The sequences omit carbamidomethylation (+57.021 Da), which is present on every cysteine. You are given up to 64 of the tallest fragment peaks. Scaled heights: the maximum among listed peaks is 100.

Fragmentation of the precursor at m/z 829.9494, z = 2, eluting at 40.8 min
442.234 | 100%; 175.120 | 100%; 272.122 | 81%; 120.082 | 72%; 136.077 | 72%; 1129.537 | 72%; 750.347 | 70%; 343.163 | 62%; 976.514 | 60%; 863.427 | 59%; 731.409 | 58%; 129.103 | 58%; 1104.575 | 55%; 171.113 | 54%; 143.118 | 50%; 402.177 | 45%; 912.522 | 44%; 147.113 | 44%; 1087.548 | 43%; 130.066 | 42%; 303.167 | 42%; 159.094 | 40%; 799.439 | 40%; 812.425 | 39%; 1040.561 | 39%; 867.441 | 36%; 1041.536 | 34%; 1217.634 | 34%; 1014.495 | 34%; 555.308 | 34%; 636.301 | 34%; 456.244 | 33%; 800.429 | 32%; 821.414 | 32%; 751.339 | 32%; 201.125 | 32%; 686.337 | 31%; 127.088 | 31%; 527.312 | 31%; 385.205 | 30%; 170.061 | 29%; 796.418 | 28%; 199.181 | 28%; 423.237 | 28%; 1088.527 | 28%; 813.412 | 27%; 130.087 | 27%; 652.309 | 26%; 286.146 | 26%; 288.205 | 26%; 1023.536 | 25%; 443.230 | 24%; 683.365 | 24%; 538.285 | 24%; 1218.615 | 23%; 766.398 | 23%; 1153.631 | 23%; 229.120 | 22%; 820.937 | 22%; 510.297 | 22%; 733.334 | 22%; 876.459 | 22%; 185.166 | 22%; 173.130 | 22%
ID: VADK[Formyl]IQLINNM[Oxidation]LDK - 85%; else something unlisted - 15%
PTMs: formylation on K4 and oxidation on M11; Formula: C71H123N19O24S; Calculated monoisotopic mass: 1657.8709 Da; Share of listed intensity explained: 35%; Bonds covered: 8 of 13; Protein match: Phosphoglycerate kinase 1 (PGK1, P00558); Protein positions: 217-230; Protein's organism: Homo sapiens; Order not fixed by the main ion series: V1-A2, D3-K4, N10-D13
Peak annotations:
442.234 | 100% b4; 175.120 | 100% none; 272.122 | 81% none; 120.082 | 72% none; 136.077 | 72% none; 1129.537 | 72% none; 750.347 | 70% y6; 343.163 | 62% internal ADK[Formyl]; 976.514 | 60% y8; 863.427 | 59% y7; 731.409 | 58% none; 129.103 | 58% y1-H2O; 1104.575 | 55% y9; 171.113 | 54% b2; 143.118 | 50% a2; 402.177 | 45% none; 912.522 | 44% y8-CH4SO; 147.113 | 44% y1; 1087.548 | 43% y9-NH3; 130.066 | 42% none; 303.167 | 42% none; 159.094 | 40% none; 799.439 | 40% none; 812.425 | 39% none; 1040.561 | 39% none; 867.441 | 36% none; 1041.536 | 34% none; 1217.634 | 34% none; 1014.495 | 34% none; 555.308 | 34% b5; 636.301 | 34% y5; 456.244 | 33% internal ADK[Formyl]I; 800.429 | 32% none; 821.414 | 32% none; 751.339 | 32% none; 201.125 | 32% none; 686.337 | 31% none; 127.088 | 31% none; 527.312 | 31% none; 385.205 | 30% none; 170.061 | 29% none; 796.418 | 28% none; 199.181 | 28% none; 423.237 | 28% none; 1088.527 | 28% none; 813.412 | 27% none; 130.087 | 27% y1-NH3; 652.309 | 26% none; 286.146 | 26% none; 288.205 | 26% none; 1023.536 | 25% none; 443.230 | 24% none; 683.365 | 24% b6; 538.285 | 24% b5-NH3; 1218.615 | 23% none; 766.398 | 23% none; 1153.631 | 23% none; 229.120 | 22% none; 820.937 | 22% precursor-H2O 2+; 510.297 | 22% none; 733.334 | 22% none; 876.459 | 22% none; 185.166 | 22% none; 173.130 | 22% none

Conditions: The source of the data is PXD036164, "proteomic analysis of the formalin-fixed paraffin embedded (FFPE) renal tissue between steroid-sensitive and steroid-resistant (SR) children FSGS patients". Derived from Homo sapiens. The sample: material: kidney biopsy, formalin-fixed paraffin-embedded; clinical group: focal segmental glomerulosclerosis (children). Protease used: trypsin. Instrument = Q Exactive HF; fragmentation = HCD.